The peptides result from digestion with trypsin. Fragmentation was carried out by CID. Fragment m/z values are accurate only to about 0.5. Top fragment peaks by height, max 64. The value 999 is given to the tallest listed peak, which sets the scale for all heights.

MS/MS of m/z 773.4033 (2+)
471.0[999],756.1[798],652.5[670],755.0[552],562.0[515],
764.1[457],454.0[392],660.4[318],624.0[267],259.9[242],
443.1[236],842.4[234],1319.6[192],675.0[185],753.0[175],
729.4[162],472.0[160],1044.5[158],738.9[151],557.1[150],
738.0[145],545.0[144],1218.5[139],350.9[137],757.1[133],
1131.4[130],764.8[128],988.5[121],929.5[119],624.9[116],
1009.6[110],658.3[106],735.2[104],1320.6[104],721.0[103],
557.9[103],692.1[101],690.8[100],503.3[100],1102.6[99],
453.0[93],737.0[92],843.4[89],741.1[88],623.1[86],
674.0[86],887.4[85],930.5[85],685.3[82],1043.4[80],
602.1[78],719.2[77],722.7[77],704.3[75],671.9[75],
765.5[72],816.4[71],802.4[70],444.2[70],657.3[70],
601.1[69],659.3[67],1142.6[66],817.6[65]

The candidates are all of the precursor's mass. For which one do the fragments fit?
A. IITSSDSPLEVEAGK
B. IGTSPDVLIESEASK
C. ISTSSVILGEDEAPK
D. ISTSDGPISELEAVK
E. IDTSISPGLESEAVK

A
The b and y ion matches total 11 for A, 0 for B, 3 for C, 2 for D and 2 for E.

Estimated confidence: 98%
Fragment assignments: y5 503.3; y8 842.4; y9 929.5; y10 1044.5; y11 1131.4; y12 1218.5; y13 1319.6; y13^2 660.4; b7 704.3; b10 1043.4; b11 1142.6; precursor-H2O^2 764.1; y8+i 843.4; y9+i 930.5; y13+i 1320.6